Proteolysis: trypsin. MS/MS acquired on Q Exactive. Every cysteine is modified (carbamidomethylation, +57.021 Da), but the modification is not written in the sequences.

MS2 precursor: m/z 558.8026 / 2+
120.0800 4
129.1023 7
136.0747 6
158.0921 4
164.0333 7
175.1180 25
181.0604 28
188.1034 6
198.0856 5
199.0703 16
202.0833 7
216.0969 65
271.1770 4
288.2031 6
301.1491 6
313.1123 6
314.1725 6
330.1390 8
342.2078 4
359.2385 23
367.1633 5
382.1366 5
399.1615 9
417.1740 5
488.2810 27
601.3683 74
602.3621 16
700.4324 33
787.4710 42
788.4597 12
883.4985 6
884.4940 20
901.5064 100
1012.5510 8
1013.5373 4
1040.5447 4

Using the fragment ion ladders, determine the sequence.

The precursor appears at m/z 558.8026 with charge 2+; its neutral mass is 1115.591 Da.

y series | from C-terminus | start H2O + H+ (19.018):
y1 175.1180: +156.1002 = R
y2 288.2031: +113.0851 = L/I
y3 359.2385: +71.0354 = A
y4 488.2810: +129.0425 = E
y5 601.3683: +113.0873 = L/I
y6 700.4324: +99.0641 = V
y7 787.4710: +87.0386 = S
y8 901.5064: +114.0354 = N
Spacing between the final y ion and MH+: 215.09 = tentatively N + T, or Q + S, order unknown

b ladder from the N-terminus, baseline proton = 1.007:
b2 216.0969: +215.0896 = tentatively N + T, or Q + S, order unknown
b3 330.1390: +114.0421 = N
b4 417.1740: +87.0350 = S

Putting the steps together: [gap 215.0896]NSVLEALR. This is not a full sequence. Read L as L or I.

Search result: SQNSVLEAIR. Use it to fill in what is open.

215.0896 = SQ (calculated 215.091)
The peptide's calculated mass is 1115.593 Da.

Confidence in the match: very high, 99%
Annotation: 158.09 y1-17, 175.12 y1, 188.10 a2, 198.09 b2-18, 199.07 b2-17, 202.08 int. NS, 216.10 b2, 271.18 y2-17, 288.20 y2, 301.15 int. NSV, 313.11 b3-17, 314.17 int. LEA, 330.14 b3, 342.21 y3-17, 359.24 y3, 399.16 b4-18, 417.17 b4, 488.28 y4, 601.37 y5, 700.43 y6, 787.47 y7, 883.50 y8-18, 901.51 y8